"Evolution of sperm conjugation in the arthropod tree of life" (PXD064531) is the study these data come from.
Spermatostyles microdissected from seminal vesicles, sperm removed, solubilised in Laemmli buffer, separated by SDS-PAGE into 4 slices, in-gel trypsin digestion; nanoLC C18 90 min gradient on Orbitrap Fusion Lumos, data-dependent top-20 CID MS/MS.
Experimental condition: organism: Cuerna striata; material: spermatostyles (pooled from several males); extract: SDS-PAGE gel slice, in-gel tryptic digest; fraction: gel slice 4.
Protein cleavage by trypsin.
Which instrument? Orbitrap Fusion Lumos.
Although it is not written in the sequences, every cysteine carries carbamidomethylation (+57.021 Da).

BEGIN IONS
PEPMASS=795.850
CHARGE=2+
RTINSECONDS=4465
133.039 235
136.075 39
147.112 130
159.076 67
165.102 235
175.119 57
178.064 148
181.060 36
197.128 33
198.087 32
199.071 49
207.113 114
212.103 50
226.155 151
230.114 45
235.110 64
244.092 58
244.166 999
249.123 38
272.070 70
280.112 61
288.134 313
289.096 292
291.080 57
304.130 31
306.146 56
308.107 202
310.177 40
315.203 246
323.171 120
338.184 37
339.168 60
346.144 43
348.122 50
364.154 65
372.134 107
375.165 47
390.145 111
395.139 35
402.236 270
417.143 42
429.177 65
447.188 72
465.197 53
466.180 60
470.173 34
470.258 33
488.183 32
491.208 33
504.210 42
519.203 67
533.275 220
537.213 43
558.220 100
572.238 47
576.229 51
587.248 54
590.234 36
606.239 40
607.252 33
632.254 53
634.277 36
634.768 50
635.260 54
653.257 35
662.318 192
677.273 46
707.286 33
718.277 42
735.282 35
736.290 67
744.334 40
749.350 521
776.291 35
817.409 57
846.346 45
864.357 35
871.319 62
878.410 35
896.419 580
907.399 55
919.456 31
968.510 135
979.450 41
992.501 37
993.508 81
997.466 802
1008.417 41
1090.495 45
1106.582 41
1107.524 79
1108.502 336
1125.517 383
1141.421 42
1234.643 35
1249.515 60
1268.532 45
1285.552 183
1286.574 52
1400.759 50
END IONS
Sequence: ASFCQTFSEMSAPK
Est. probability: 99%
Also possible: none
PTMs: only the fixed ones
Molecular formula: C68H103N17O23S2
Calculated monoisotopic mass: 1589.6854 Da
Intensity explained: 65%
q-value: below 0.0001
Interpreted peaks:
- y1, 147.112
- b2, 159.076
- int QT-H2O, 212.103
- y2-H2O, 226.155
- int QT, 230.114
- y2, 244.166
- int TF, 249.123
- int FC-CO, 280.112
- b3-H2O, 288.134
- int CQ, 289.096
- b3, 306.146
- int FC, 308.107
- y3, 315.203
- int SEM, 348.122
- int CQT-H2O, 372.134
- int CQT, 390.145
- int SFC, 395.139
- y4, 402.236
- int TFSE, 465.197
- b4, 466.180
- y5, 533.275
- int FCQT, 537.213
- b5-H2O, 576.229
- y11-H2O++, 634.277
- y11-NH3++, 634.768
- y6, 662.318
- b6-H2O, 677.273
- y7, 749.350
- y8-H2O, 878.410
- y8, 896.419
- y9-H2O, 979.450
- y9, 997.466
- y10-H2O, 1107.524
- y10-NH3, 1108.502
- y10, 1125.517
- y11-NH3, 1268.532
- y11, 1285.552